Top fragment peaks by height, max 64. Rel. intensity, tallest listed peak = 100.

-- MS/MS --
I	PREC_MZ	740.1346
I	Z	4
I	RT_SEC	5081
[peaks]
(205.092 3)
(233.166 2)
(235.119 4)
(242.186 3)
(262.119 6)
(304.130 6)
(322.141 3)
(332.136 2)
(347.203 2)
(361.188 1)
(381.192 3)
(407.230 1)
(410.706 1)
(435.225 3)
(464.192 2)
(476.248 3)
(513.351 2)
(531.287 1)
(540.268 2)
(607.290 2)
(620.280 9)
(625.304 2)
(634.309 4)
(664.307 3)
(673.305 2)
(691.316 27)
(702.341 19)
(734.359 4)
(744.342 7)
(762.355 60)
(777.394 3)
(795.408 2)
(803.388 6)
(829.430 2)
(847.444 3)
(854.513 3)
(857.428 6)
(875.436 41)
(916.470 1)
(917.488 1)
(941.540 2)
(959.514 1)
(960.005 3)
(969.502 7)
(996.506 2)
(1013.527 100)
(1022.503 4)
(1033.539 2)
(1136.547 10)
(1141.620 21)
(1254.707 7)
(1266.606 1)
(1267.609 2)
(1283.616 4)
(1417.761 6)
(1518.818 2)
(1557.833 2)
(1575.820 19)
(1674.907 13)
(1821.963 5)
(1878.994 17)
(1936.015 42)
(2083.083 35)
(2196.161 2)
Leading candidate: HPDNVGAALFGGFVGTYLKPLTPEETAR 99%
Molecular formula: C135H205N35O40 | Monoisotopic mass: 2956.5083 Da | Precursor mass error: +0.3 ppm | Explained intensity: 88% | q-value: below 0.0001 | From protein: Homoserine kinase (SMACR_07850, A0A8S8ZLQ3) | Species: Sordaria macrospora | Precursor neutral mass: 2956.509 Da | Stretches of unproven order: H1-P2, D3-N4, V5-G6, V14-G15, P23-E24, T26-R28
Assignments: b2 (235.119), int(LK) (242.186), int(FGG) (262.119), int(GTY-H2O) (304.130), int(GTY) (322.141), b3-H2O (332.136), y3 (347.203), int(GGFV) (361.188), int(GTYL) (435.225), b4 (464.192), y4 (476.248), b11^2 (540.268), b6 (620.280), b7-H2O (673.305), b7 (691.316), y6 (702.341), a8 (734.359), b8-H2O (744.342), b8 (762.355), y7 (803.388), a9 (847.444), b9-H2O (857.428), b9 (875.436), y8 (916.470), y18-H2O^2 (959.514), y18-NH3^2 (960.005), y9-NH3 (996.506), y9 (1013.527), b10 (1022.503), y19-NH3^2 (1033.539), b12 (1136.547), y10 (1141.620), y11 (1254.707), b13 (1283.616), y12 (1417.761), y13 (1518.818), y14-H2O (1557.833), y15 (1674.907), y16 (1821.963), y17 (1878.994), y18 (1936.015), y19 (2083.083), y20 (2196.161)

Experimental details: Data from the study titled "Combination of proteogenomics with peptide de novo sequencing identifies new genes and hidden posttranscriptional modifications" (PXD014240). The sample derives from Sordaria macrospora. Recorded for this sample: strain: R19027 (wild type); genotype: wild type; genome: PRJNA391581; material: mycelium; time: 7 days; medium: BMM liquid medium; method: trypsin digestion, pH 8. Peptides were generated by digestion with trypsin.